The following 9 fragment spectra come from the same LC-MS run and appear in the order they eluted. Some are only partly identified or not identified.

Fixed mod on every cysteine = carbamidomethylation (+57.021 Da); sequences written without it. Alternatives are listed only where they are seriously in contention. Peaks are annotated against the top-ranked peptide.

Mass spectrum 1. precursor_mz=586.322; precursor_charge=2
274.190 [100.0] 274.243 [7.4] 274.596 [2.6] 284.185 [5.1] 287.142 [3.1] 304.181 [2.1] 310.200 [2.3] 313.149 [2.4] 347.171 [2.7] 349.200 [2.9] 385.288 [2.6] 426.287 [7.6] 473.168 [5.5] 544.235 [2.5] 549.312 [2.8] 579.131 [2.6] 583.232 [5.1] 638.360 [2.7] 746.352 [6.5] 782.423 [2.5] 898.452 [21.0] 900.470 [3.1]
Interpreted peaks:
y2 +VR	274.190
y6	746.352
b4	426.287
b8	898.452
PMED internal	473.168
Top candidate: VLGRPMEDVR
Certainty: 60%
Alternative assignments: none of these (prob. 40%)
Observed mass: 1170.629 Da

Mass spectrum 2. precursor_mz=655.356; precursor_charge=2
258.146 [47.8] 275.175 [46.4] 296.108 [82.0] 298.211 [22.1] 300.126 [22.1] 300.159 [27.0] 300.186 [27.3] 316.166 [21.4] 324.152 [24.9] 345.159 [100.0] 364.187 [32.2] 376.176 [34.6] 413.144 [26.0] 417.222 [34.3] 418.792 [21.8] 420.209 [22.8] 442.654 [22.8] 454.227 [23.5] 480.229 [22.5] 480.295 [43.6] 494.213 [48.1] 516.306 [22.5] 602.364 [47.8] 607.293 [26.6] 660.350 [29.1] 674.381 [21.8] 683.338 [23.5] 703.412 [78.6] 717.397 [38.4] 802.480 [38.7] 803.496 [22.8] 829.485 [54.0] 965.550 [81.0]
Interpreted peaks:
y5	602.364
y6 +T	703.412
y7 +V	802.480
y8 +Y	965.550
b3 +IAC	345.159
b5 +YV	607.293
y2-H2O	258.146
YVT internal	364.187
Top candidate: IACYVTIRGEK
Certainty: 90%
Explained intensity: 37%
Bond coverage: 4 of 10
Species: Hordeum vulgare
Observed mass: 1308.697 Da

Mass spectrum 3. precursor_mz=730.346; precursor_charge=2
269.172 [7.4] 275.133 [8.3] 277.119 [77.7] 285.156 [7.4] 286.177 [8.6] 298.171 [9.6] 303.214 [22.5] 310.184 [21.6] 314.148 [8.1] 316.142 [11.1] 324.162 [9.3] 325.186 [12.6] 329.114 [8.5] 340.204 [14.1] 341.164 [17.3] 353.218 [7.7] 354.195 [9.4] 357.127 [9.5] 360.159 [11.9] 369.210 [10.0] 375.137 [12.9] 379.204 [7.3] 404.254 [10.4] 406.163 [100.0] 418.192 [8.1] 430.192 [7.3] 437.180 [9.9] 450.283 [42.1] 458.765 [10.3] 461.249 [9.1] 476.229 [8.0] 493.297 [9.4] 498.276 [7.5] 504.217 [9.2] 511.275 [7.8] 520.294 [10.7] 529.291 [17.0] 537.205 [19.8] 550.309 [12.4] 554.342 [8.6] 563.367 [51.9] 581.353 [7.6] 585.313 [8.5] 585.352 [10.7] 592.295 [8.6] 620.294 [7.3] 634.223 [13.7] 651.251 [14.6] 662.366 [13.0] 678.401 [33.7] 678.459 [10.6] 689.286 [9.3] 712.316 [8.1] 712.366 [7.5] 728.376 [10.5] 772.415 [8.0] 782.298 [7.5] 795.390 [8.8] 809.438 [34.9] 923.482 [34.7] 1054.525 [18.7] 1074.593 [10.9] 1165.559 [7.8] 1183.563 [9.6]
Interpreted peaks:
y2 +RK	303.214
y3 +F	450.283
y4 +L	563.367
y5 +D	678.401
y6 +M	809.438
y7 +N	923.482
y8 +M	1054.525
y9 +E	1183.563
y9++	592.295
b2 +FE	277.119
b3 +E	406.163
b4 +M	537.205
b5 +N	651.251
b6 +M	782.298
y9-H2O	1165.559
b5-NH3	634.223
EMN-H2O internal	357.127
MDL internal	360.159
EMN internal	375.137
Top candidate: FEEMNMDLFRK
Certainty: 99%
Explained intensity: 54%
Bond coverage: 8 of 10
Observed mass: 1458.677 Da

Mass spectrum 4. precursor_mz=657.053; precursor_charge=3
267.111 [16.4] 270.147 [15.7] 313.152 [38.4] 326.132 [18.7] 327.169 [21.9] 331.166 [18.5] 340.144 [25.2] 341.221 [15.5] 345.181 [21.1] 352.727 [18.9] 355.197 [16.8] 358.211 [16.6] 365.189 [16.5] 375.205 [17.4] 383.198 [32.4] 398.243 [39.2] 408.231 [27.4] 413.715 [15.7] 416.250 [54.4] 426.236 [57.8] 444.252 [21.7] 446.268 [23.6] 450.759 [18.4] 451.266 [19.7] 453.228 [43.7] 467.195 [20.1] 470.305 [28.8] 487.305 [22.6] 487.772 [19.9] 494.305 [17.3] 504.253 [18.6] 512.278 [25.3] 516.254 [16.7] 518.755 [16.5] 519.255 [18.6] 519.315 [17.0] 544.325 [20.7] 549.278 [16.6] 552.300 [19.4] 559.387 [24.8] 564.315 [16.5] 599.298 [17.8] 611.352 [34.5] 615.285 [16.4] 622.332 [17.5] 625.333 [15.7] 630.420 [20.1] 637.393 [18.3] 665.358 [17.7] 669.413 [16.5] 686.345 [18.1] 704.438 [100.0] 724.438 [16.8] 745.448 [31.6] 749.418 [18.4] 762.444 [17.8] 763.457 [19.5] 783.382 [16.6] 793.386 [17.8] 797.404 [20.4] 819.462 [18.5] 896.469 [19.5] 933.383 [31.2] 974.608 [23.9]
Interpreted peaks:
y4	494.305
y6 +PL	704.438
y6++	352.727
y9 +AAK	974.608
y14++	763.457
b4	331.166
b5 +I	444.252
b8 +AMH	783.382
b9 +I	896.469
b4-H2O	313.152
b5-H2O	426.236
b8-H2O++	383.198
GSSI internal	345.181
Top candidate: VGSSIAMHIVAAKPLFLSK
Certainty: 90%
Explained intensity: 27%
Bond coverage: 7 of 18
Observed mass: 1968.137 Da

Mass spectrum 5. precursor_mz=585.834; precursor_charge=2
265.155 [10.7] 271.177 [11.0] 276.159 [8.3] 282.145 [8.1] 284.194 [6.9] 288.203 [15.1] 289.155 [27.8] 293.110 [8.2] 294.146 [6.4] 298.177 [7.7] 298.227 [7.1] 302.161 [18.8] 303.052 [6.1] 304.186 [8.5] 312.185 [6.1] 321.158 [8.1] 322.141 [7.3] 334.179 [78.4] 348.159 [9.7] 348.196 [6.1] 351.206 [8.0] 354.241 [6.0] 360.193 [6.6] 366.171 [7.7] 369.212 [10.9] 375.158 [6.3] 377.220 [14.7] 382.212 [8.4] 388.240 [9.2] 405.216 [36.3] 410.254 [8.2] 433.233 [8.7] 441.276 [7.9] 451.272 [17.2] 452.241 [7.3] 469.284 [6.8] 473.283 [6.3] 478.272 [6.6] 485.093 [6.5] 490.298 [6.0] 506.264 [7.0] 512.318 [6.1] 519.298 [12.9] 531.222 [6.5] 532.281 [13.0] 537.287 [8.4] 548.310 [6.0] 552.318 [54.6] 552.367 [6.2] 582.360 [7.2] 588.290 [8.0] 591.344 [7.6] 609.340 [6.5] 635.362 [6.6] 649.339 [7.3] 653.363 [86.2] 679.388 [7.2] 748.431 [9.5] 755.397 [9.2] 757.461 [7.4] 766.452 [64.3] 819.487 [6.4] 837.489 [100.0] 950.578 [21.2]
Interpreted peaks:
y2 +LR	288.203
y3 +Y	451.272
y4 +T	552.318
y5 +T	653.363
y6 +L	766.452
y7 +A	837.489
y8 +I	950.578
b3 +GYI	334.179
b4 +A	405.216
y2-NH3	271.177
y5-H2O	635.362
y6-H2O	748.431
y7-H2O	819.487
y9-H2O++	548.310
a4	377.220
TTY-H2O internal	348.159
YIA internal	348.196
TTY internal	366.171
Top candidate: GYIALTTYLR
Certainty: 99%
Explained intensity: 59%
Bond coverage: 7 of 9
Species: Hordeum vulgare
Observed mass: 1169.653 Da

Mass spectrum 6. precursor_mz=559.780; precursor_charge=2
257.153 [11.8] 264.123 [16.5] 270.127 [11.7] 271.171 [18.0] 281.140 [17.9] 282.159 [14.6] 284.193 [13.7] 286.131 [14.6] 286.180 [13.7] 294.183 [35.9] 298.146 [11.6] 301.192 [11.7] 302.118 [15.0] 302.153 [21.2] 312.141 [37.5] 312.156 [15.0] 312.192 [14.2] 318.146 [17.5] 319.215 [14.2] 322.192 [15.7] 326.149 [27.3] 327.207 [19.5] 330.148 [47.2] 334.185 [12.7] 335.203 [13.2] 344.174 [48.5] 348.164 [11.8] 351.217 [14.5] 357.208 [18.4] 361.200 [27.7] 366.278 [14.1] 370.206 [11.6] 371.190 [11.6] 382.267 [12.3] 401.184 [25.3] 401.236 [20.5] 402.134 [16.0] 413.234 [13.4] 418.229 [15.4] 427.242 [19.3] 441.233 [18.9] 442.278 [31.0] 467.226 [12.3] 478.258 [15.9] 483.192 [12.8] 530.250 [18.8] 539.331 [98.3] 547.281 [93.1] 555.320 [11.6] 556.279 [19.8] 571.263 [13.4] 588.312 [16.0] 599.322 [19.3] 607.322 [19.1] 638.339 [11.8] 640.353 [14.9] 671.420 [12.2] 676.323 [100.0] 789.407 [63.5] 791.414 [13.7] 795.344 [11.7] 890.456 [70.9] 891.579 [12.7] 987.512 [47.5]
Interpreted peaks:
y2 +WR	361.200
y3 +W	547.281
y4 +E	676.323
y5 +I	789.407
y6 +T	890.456
y7 +P	987.512
b3 +MPT	330.148
y2-NH3	344.174
y3-NH3	530.250
b3-H2O	312.141
a3	302.153
PTI-H2O internal	294.183
PTI internal	312.192
PTIE internal	441.233
Top candidate: MPTIEWWR
Certainty: 99%
Explained intensity: 43%
Bond coverage: 6 of 7
Species: Hordeum vulgare
Observed mass: 1117.545 Da

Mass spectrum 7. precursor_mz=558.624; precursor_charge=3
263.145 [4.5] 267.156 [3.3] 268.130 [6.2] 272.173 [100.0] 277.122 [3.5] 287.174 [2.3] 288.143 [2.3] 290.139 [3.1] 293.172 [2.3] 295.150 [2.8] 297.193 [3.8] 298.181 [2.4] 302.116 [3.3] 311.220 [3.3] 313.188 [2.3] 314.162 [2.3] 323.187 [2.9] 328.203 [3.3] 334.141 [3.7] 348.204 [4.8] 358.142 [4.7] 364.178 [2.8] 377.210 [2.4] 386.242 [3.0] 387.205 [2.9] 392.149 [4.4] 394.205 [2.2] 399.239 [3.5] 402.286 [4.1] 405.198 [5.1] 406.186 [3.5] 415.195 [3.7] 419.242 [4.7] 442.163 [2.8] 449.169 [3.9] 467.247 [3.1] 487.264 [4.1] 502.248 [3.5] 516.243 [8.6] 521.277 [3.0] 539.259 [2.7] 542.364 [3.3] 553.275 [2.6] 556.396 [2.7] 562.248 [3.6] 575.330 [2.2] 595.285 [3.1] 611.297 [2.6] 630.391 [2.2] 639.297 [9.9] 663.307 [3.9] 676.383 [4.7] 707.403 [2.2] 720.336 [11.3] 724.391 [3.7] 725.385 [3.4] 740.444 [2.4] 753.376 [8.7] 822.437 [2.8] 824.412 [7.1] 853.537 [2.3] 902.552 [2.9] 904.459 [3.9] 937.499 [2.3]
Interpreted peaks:
y2 +PR	272.173
y3 +D	387.205
y4 +E	516.243
y5 +F	663.307
y6 +G	720.336
y8 +AL	904.459
b3-H2O	405.198
b3-NH3	406.186
b4-H2O	502.248
b5-H2O	639.297
b6-NH3	753.376
b7-NH3	824.412
b8-NH3	937.499
FE internal	277.122
GFE internal	334.141
PHL internal	348.204
FED internal	392.149
PHLA internal	419.242
GFED internal	449.169
Top candidate: QFFPHLALGFEDPR
Certainty: 90%
Explained intensity: 58%
Bond coverage: 6 of 13
Species: Hordeum vulgare
Observed mass: 1672.850 Da

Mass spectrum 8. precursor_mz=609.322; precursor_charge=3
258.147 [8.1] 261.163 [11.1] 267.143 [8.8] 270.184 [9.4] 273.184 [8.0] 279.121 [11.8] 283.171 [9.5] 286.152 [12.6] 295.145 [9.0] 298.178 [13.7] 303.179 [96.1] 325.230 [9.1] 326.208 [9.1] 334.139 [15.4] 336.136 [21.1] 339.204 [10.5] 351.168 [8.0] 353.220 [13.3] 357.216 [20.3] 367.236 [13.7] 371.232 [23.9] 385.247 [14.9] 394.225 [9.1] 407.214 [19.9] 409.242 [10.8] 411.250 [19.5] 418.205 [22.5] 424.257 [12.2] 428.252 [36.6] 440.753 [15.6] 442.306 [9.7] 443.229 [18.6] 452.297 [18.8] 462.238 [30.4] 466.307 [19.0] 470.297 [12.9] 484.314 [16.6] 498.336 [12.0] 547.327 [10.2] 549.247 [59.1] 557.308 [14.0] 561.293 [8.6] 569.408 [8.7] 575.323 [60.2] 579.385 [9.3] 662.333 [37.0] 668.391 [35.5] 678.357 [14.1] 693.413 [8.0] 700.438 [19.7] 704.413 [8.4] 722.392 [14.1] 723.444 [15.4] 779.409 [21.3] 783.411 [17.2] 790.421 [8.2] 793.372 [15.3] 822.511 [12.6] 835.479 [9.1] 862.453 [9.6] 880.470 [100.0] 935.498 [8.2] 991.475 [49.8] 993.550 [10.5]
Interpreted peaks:
y2 +QR	303.179
y3 +D	418.205
y4 +M	549.247
y5 +I	662.333
y6 +M	793.372
y8 +PT	991.475
b2 +IF	261.163
b6	722.392
b7 +I	835.479
y2-NH3	286.152
FGE internal	334.139
EKI-H2O internal	353.220
EKI internal	371.232
GEKI internal	428.252
FGEK internal	462.238
Top candidate: IFFGEKIPTMIMDQR
Certainty: 99%
Explained intensity: 36%
Bond coverage: 8 of 14
Species: Hordeum vulgare
Observed mass: 1824.944 Da

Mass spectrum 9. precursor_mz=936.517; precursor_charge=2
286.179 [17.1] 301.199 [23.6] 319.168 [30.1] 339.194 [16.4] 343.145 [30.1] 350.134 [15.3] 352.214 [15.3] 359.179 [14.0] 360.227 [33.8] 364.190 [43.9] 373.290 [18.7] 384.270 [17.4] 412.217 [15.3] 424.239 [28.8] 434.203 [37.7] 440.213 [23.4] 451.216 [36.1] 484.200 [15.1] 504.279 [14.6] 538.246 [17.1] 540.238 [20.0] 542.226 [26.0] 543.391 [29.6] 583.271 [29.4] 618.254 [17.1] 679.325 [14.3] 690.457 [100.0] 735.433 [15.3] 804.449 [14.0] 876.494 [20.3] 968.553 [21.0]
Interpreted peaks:
y5	543.391
y6 +F	690.457
y8 +YD	968.553
b3 +SLY	364.190
Top candidate: SLYSPEKVYDFIGLLK
Certainty: 90%
Explained intensity: 25%
Bond coverage: 4 of 15
Species: Hordeum vulgare
Observed mass: 1871.019 Da

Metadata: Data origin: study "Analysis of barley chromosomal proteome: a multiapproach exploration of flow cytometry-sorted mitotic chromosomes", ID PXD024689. Organism of origin: Hordeum vulgare. Experimental condition: strain: Morex. The enzyme used for digestion was trypsin. MS/MS acquired on maXis.